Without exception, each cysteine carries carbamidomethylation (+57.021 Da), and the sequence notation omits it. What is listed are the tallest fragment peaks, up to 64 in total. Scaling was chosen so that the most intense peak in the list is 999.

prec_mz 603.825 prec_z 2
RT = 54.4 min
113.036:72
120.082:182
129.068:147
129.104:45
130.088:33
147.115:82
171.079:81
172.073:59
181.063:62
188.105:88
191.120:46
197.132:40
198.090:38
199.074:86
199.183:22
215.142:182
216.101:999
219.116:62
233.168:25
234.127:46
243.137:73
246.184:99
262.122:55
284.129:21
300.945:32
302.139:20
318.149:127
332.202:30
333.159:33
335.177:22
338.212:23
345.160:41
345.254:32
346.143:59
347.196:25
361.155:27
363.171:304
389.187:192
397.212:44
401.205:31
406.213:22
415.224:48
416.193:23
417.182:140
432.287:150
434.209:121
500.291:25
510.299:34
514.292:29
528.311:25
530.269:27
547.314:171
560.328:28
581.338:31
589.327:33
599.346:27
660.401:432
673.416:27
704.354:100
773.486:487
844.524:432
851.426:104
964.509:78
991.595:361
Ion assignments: [(147.115, "y1 +K"), (347.196, "y3 +AE"), (589.327, "y5 +LE"), (704.354, "y6 +D"), (851.426, "y7 +F"), (964.509, "y8 +L"), (243.137, "b2 +EI"), (129.104, "y1-H2O"), (130.088, "y1-NH3"), (338.212, "b3-H2O"), (215.142, "a2"), (120.082, "imm(F)")]
Top hit: EILFDLEAEK
Confidence in the match: 90%
Modified residues: none | Share of listed intensity explained: 14% | Backbone bonds with an ion: 6 of 9 | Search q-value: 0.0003 | Source protein: RDD domain-containing protein (CKN69_09645, A0A7Z8CX26) | Organism: Carnobacterium divergens | Neutral mass: 1205.635 Da
Apparently also in the isolation window: TNFAIIDSVVK/2 at m/z 603.85, with b2 216.101, y2 246.184, y3 345.254, b3 363.171, y4 432.287, b4 434.209, y5 547.314, y6 660.401, y7 773.486, y8 844.524, y9 991.595

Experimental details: Recorded for this sample: material: bacterial cells; medium: meat simulation medium; time: exponential growth phase. Protease used: trypsin. MS/MS on Q Exactive HF-X, fragmentation by HCD.